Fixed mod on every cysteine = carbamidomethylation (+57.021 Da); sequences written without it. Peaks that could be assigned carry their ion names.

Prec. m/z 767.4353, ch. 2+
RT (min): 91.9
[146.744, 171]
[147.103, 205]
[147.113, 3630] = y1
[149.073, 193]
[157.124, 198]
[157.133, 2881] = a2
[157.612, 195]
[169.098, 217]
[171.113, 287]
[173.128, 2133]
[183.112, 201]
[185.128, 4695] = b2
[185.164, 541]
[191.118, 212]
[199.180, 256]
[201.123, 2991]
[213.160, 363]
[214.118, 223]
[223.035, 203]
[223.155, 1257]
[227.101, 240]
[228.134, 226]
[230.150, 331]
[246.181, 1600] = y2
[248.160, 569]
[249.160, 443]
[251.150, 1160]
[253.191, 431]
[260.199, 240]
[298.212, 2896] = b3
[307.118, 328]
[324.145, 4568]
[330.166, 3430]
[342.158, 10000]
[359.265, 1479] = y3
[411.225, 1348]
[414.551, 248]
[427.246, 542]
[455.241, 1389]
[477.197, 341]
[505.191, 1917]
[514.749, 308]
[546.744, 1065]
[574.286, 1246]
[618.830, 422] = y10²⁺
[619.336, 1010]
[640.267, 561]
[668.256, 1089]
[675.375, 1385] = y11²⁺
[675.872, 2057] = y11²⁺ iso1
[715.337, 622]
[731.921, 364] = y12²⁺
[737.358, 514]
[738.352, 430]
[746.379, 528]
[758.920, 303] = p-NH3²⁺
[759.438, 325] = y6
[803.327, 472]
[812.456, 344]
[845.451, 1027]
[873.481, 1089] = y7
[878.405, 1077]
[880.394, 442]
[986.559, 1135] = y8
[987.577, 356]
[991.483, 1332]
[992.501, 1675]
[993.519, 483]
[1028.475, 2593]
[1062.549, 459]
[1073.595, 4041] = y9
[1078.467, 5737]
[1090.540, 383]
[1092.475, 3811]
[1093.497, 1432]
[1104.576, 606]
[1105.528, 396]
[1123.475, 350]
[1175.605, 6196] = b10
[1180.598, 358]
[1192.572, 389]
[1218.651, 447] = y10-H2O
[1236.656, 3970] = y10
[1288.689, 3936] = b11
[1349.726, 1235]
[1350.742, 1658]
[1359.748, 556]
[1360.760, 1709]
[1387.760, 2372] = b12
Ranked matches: {"ALLYSINREDLVK": "99%"}
Mods: none; Calculated mass: 1532.8562 Da; Share of listed intensity explained: 38%; Backbone bonds with an ion: 10 of 12; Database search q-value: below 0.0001; Precursor neutral mass: 1532.856 Da; Order taken from the database: R8-D10
Probably co-isolated: GFHIPEDYYYTK (2+), giving y2 248.160, b3 342.158, y3 411.225, b4 455.241, y4 574.286, y8 1078.467

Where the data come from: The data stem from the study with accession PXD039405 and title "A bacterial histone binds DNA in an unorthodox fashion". The protein sample was treated with trypsin for digestion. Spectra were acquired by HCD fragmentation.